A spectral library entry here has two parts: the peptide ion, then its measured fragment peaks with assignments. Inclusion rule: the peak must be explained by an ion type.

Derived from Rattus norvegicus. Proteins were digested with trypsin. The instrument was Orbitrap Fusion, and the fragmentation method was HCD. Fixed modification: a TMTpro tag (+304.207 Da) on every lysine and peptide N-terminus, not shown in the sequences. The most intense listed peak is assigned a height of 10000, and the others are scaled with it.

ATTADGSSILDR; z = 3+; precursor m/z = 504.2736
pk 145.061 393 internal-GS
pk 145.097 785 internal-TA-CO
pk 158.093 1168 y1-NH3
pk 173.056 652 internal-DG
pk 173.092 410 internal-TA
pk 173.129 1434 internal-SI-CO
pk 175.119 10000 y1
pk 187.072 1361 internal-AD
pk 201.124 519 internal-SI
pk 229.119 389 internal-LD
pk 244.094 471 internal-ADG
pk 273.120 1691 y2-NH3
pk 290.146 522 y2
pk 305.215 1945 cleaved tag
pk 348.257 1488 a1
pk 376.252 5562 b1
pk 386.204 724 y3-NH3
pk 403.230 4917 y3
pk 459.289 3970 b2-H2O
pk 477.300 3774 b2
pk 516.315 2444 y4
pk 550.353 1252 a3
pk 560.338 3938 b3-H2O
pk 578.349 4451 b3
pk 603.347 2072 y5
pk 649.384 638 b4
pk 690.379 757 y6
pk 747.400 2874 y7
pk 764.408 463 b5
pk 821.433 472 b6
pk 844.416 357 y8-H2O
pk 862.427 1908 y8
Est. probability: 99%

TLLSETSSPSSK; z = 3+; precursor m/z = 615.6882
pk 157.097 2644 internal-SP-CO
pk 167.082 1068 internal-SP-H2O
pk 171.077 1757 internal-TS-H2O
pk 185.092 2385 internal-SP
pk 189.087 1060 internal-TS
pk 199.072 1908 internal-SE-H2O
pk 217.082 1962 internal-SE
pk 254.114 1065 internal-SSP-H2O
pk 272.124 269 internal-SSP
pk 300.119 1210 internal-SET-H2O
pk 305.215 1649 cleaved tag
pk 318.130 220 internal-SET
pk 361.723 2450 y4^2+
pk 378.268 215 a1
pk 406.263 3982 b1
pk 451.321 4153 y1
pk 491.352 1072 a2
pk 501.336 856 b2-H2O
pk 519.347 10000 b2
pk 538.353 5146 y2
pk 604.436 967 a3
pk 607.375 316 y3-H2O
pk 625.385 6763 y3
pk 632.432 8867 b3
pk 691.468 348 a4
pk 701.453 4624 b4-H2O
pk 704.427 251 y4-H2O
pk 719.463 4858 b4
pk 722.438 6831 y4
pk 809.470 757 y5
pk 820.508 592 a5
pk 830.494 898 b5-H2O
pk 848.505 2603 b5
pk 896.502 212 y6
pk 931.542 702 b6-H2O
pk 949.553 721 b6
pk 1018.576 275 b7-H2O
Est. probability: 99%